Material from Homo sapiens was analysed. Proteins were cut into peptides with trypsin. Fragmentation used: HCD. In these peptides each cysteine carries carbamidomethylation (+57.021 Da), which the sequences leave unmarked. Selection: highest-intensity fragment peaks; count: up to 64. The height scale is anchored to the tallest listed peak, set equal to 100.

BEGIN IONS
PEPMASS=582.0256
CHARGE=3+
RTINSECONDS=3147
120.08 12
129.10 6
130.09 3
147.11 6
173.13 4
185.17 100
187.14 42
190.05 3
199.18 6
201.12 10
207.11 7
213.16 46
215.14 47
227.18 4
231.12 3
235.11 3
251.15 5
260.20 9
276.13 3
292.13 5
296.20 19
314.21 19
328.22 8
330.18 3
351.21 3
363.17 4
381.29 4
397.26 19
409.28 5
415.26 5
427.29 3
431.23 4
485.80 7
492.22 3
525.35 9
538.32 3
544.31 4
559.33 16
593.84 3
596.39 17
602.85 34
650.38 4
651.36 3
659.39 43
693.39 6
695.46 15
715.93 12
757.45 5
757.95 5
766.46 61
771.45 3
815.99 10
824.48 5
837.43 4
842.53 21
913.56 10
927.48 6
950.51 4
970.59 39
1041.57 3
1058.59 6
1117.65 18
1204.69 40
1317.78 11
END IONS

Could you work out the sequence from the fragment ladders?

Taking the precursor at m/z 582.0256 with its charge of 3+, we get a neutral mass of 1743.055 Da.

y ions in order from the C-terminus, measured from water plus a proton (19.018):
y1 147.11: +128.09 = K
y2 260.20: +113.09 = L/I
y3 397.26: +137.06 = H
y4 525.35: +128.09 = K
y5 596.39: +71.04 = A
y6 695.46: +99.07 = V
y7 842.53: +147.07 = F
y8 913.56: +71.03 = A
y9 970.59: +57.03 = G
y10 1117.65: +147.06 = F
y11 1204.69: +87.04 = S
y12 1317.78: +113.09 = L/I
From the last y ion to the whole peptide (MH+): 426.28 = an open gap

b ions read from the N-terminal end; the starting point is a proton (1.007):
b2 213.16: +212.15 = maybe L/I + V; order not shown
b3 314.21: +101.05 = T
b4 427.29: +113.08 = L/I

So far the sequence reads <212.15>TLLSFGAFVAKHLK, with masses in place of the unread parts. L = Leu or Ile.

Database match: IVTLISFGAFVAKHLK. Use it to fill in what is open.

Gap 212.15 -> IV (212.152)
Peptide mass: 1743.045 Da (calculated).

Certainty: firm, 99%
Matched peaks:
- 185.17: a2+
- 766.46: y14++
- 215.14: int(TL)
- 213.16: b2+
- 659.39: y12++
- 187.14: int(TL-CO)
- 1204.69: y11+
- 970.59: y9+
- 602.85: y11++
- 842.53: y7+
- 397.26: y3+
- 296.20: b3-H2O+
- 314.21: b3+
- 1117.65: y10+
- 596.39: y5+
- 559.33: y10++
- 695.46: y6+
- 120.08: immonium F
- 715.93: y13++
- 1317.78: y12+
- 201.12: int(VT)
- 815.99: y15++
- 913.56: y8+
- 525.35: y4+
- 260.20: y2+
- 328.22: int(TLI)
- 485.80: y9++
- 207.11: int(SF-CO)
- 147.11: y1+
- 129.10: y1-H2O+
- 199.18: int(LI-CO)
- 757.95: y14-NH3++
- 409.28: b4-H2O+
- 251.15: int(HL)
- 292.13: int(SFG)
- 757.45: y14-H2O++
- 415.26: int(TLIS)
- 363.17: int(SFGA)
- 173.13: int(VT-CO)
- 227.18: int(LI)
- 650.38: y12-H2O++
- 427.29: b4+
- 235.11: int(SF)
- 593.84: y11-H2O++
- 276.13: int(FGA)
- 130.09: y1-NH3+